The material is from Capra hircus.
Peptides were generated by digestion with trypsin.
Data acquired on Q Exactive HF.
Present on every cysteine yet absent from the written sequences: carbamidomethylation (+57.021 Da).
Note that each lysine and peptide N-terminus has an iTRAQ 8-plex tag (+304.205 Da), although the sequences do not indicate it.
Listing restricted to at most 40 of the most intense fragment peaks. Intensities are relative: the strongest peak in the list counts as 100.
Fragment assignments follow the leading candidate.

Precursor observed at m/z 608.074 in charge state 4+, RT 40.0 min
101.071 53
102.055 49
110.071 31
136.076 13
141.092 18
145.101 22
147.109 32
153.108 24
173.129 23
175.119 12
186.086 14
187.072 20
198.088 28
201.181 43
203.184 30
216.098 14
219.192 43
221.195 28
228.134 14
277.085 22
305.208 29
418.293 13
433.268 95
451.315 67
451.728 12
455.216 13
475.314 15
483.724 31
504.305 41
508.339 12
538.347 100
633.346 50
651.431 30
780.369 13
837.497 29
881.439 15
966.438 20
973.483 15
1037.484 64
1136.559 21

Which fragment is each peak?
- 451.315: y1 +K
- 538.347: y2 +S
- 651.431: y3 +L
- 837.497: y5 +GE
- 433.268: b1 +Q
- 504.305: b2 +A
- 633.346: b3 +E
- 966.438: b6 +M[+15.9949]EG
- 1037.484: b7 +A
- 1136.559: b8 +V
- 973.483: b7-CH4SO
- 186.086: internal QG
- 187.072: internal EG
- 198.088: internal QS-H2O
- 216.098: internal QS
- 228.134: internal VQ
- 277.085: internal EM[+15.9949]
- 101.071: imm(Q)
- 102.055: imm(E)
- 305.208: cleaved tag

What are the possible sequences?
QAEM[+15.9949]EGAVQSIQGELSK
Posterior probability: 99%

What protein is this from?
Caveolae associated protein 1 (A0A8C2P498), residues 145 to 161 (other genes whose proteins hold it: 3).

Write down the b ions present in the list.
b1, b2, b3, b6, b7 and b8.

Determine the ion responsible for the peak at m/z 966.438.
That peak, m/z 966.438, is b6: the first 6 residues (QAEMEG), charge 1+.

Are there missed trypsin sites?
No.